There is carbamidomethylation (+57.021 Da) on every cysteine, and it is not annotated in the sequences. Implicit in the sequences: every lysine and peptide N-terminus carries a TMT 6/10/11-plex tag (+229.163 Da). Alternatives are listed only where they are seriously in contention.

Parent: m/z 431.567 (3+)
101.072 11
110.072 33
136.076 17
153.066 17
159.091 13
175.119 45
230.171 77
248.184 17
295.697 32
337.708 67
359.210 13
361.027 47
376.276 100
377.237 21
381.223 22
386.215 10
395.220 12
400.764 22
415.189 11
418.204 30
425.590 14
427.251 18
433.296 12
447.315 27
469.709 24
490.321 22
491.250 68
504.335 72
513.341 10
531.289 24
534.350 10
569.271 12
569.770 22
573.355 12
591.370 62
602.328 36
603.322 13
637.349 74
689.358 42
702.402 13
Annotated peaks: 175.119: y1; 418.204: y3; 531.289: y4; 602.328: y5; 689.358: y6; 491.250: b2; 427.251: b2-64; 101.072: imm(Q); 230.171: cleaved tag
Potential peptides:
- M(+15.99)NLSAIQDR 0.99
Elemental formula: C50[13C]4H94N15[15N]O18S
Share of listed intensity explained: 29%
Bond coverage: 6 of 8
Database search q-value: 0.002
Observed mass: 1291.679 Da
Residues the ladder does not order: M1-N2, Q7-D8

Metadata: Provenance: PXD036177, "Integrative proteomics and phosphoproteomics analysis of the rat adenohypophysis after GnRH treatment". The material is from Rattus norvegicus. Sample details: material: adenohypophysis; multiplexed conditions: negative control and GnRH (gonadorelin) treated. Cleaved with trypsin. Acquisition details: instrument Q Exactive HF, fragmentation HCD.